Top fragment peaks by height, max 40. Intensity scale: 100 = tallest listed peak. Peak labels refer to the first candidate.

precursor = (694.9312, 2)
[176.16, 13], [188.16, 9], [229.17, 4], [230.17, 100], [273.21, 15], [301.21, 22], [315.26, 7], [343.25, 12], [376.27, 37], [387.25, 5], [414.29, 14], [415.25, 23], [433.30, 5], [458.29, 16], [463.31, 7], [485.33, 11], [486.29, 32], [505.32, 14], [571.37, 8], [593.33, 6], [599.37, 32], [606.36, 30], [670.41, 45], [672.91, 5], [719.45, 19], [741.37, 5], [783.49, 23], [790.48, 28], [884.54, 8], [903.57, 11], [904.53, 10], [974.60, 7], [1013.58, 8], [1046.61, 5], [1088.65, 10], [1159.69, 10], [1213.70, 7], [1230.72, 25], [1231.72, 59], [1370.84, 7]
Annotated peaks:
230.17 → intact tag
273.21 → a1
301.21 → b1
376.27 → y1
387.25 → a2
415.25 → b2
458.29 → a3
486.29 → b3
505.32 → y2
571.37 → a4
599.37 → b4
606.36 → y3
670.41 → b5
719.45 → y4
783.49 → b6
790.48 → y5
884.54 → b7
903.57 → y6
974.60 → y7
1013.58 → b8
1088.65 → y8
Leading candidate: (+229.16)-ANALAITEK(+229.16), firm, 99%
Modifications: a TMT 6/10/11-plex tag on the N-terminus and a TMT 6/10/11-plex tag on K9
Chemical formula: C56[13C]8H111N13[15N]2O18
Theoretical neutral mass: 1387.8441 Da
Mass error: +2.7 ppm
Bonds covered: 8 of 8
From protein: peptidylprolyl isomerase (NEMVEDRAFT_v1g129106, A7SRS8)
Protein positions: 90-98
Protein's organism: Nematostella vectensis
Neutral mass: 1387.848 Da
Order not fixed by the main ion series: none

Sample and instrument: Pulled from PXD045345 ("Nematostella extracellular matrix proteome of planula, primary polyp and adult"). Organism: Nematostella vectensis. Recorded for this sample: material: decellularized mesoglea (extracellular matrix). Digestion protease: trypsin. These spectra were measured on Q Exactive.